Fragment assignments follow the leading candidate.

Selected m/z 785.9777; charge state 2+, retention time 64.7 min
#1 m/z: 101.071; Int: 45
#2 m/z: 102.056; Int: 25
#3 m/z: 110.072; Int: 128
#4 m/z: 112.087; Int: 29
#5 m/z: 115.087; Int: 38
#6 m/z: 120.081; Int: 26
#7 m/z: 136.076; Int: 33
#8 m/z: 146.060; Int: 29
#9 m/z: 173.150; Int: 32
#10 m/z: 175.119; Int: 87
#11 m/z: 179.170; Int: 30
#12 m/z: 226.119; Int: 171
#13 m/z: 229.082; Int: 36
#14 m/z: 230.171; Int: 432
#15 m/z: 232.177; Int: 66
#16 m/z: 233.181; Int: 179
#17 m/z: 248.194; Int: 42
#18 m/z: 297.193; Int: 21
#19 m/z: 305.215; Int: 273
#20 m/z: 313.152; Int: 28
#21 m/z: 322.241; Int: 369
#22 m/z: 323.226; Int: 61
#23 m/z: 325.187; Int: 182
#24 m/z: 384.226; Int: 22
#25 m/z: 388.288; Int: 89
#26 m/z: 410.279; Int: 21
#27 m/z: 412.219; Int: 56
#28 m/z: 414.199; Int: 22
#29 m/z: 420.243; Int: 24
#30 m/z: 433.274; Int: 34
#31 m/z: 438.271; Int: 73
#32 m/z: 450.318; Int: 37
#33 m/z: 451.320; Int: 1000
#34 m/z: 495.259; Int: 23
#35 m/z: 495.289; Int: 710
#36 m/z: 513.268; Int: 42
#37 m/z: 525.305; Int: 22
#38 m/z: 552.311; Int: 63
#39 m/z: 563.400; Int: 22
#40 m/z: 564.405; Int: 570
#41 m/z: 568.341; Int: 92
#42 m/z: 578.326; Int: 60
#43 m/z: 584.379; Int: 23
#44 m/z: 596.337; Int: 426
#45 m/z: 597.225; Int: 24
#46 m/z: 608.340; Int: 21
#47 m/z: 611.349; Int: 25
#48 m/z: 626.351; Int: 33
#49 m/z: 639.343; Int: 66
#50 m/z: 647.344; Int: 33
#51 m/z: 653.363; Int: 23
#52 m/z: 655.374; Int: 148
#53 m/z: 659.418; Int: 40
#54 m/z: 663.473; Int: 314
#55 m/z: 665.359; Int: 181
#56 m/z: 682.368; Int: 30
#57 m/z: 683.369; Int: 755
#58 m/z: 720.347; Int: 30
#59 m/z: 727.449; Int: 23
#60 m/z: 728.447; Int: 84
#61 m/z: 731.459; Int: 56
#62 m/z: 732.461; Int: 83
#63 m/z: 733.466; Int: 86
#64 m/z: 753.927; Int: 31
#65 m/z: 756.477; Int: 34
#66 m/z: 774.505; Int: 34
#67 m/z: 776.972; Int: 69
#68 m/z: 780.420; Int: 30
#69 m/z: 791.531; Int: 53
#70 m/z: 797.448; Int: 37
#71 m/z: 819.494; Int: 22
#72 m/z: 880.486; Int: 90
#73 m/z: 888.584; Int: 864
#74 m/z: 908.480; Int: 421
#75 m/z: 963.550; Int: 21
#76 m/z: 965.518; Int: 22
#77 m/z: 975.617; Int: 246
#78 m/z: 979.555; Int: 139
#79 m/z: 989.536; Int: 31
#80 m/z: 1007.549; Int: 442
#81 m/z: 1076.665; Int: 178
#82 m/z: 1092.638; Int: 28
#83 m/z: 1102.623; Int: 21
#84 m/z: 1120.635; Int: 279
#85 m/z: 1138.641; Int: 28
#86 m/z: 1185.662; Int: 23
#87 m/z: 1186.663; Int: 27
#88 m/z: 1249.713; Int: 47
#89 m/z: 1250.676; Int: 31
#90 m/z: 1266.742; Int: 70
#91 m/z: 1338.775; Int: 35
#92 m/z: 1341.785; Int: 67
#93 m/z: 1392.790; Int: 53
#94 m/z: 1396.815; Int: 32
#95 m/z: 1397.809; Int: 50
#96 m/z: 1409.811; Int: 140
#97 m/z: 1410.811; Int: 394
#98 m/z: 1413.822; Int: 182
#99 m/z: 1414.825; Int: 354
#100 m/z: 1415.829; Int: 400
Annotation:
  101.071 imm. Q
  226.119 internal PQ
  305.215 cleaved tag
  313.152 internal SPQ
  325.187 internal PQV
  412.219 internal SPQV
  414.199 internal TSPQ
  438.271 internal PQVI
  451.320 y1
  495.289 b1
  564.405 y2
  568.341 a2
  578.326 b2-H2O
  596.337 b2
  655.374 a3
  663.473 y3
  665.359 b3-H2O
  683.369 b3
  774.505 y4-NH3
  776.972 parent-H2O(2+)
  780.420 b4
  791.531 y4
  880.486 a5
  888.584 y5
  908.480 b5
  975.617 y6
  979.555 a6
  989.536 b6-H2O
  1007.549 b6
  1076.665 y7
  1092.638 a7
  1102.623 b7-H2O
  1120.635 b7
Proposed sequence: (tmtpro)-W(kyn)TSPQVIK(tmtpro) - 0.90
PTMs: a TMTpro tag on the N-terminus, oxidation to kynurenine on W1 and a TMTpro tag on K8
Mass error: +2.1 ppm
Cleavages seen: 7 of 7
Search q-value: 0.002
Protein's organism: Homo sapiens
Order not fixed by the main ion series: none

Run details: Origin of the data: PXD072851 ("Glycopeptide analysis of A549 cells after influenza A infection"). Sample details: organism: Homo sapiens; influenza A virus; strain: A549; material: cells; fraction: F13. The proteins were cleaved with trypsin. Fragmentation = HCD.